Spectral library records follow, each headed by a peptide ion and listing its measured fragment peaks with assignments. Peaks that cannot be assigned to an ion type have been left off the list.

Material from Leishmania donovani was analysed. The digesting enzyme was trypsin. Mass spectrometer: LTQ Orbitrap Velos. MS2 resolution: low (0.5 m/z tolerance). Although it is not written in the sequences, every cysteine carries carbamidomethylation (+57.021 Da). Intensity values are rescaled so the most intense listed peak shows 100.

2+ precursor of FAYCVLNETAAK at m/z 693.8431
218.09,6 (y2)
289.13,13 (y3)
382.21,7 (b3)
390.29,19 (y4)
423.22,7 (y8(2+))
503.34,4 (y9(2+))
514.25,5 (a4)
519.19,8 (y5)
542.26,9 (b4)
584.90,10 (y10(2+))
613.32,11 (a5)
615.28,5 (y6-H2O)
633.35,59 (y6)
641.22,23 (b5)
746.35,100 (y7)
754.36,22 (b6)
845.47,62 (y8)
980.40,4 (b8-NH3)
997.44,7 (b8)
1005.50,51 (y9)
1081.43,6 (b9-NH3)
1098.53,4 (b9)
1168.56,28 (y10)
1240.61,7 (b11)
Est. probability: 0.99